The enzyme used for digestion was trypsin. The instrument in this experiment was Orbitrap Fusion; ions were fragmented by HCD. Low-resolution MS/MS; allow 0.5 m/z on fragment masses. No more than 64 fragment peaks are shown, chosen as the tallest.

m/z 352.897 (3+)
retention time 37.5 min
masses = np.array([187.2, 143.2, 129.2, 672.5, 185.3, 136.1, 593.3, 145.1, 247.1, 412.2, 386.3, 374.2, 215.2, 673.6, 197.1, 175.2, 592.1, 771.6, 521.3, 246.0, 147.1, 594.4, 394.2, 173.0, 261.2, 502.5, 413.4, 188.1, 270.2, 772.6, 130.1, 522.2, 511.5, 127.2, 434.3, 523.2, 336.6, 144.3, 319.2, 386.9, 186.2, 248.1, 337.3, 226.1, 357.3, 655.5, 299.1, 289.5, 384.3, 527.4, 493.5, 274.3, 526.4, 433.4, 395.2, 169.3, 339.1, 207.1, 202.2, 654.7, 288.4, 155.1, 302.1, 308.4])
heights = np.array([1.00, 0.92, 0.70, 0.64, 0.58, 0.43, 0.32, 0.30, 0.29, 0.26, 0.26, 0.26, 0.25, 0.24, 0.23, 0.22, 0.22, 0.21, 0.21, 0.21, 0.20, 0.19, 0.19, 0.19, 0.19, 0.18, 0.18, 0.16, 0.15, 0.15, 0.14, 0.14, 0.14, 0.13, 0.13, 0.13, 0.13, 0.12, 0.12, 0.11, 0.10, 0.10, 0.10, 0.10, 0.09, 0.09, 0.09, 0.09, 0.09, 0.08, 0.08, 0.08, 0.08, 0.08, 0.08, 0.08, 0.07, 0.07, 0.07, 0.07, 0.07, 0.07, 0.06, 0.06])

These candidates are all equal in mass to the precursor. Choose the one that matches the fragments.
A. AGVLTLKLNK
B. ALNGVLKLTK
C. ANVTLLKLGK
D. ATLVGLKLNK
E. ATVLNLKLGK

ATLVGLKLNK, option D. Ion matches (b and y): 8 for A, 6 for B, 7 for C, 12 for D and 5 for E.

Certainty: confident
Fragment ions:
m/z 147.1: y1+
m/z 261.2: y2+
m/z 374.2: y3+
m/z 502.5: y4+
m/z 308.4: y5++
m/z 672.5: y6+
m/z 771.6: y7+
m/z 386.3: y7++
m/z 493.5: y9++
m/z 173.0: b2+
m/z 129.2: y1-H2O+
m/z 155.1: b2-H2O+
m/z 145.1: a2+
m/z 673.6: y6+ 13C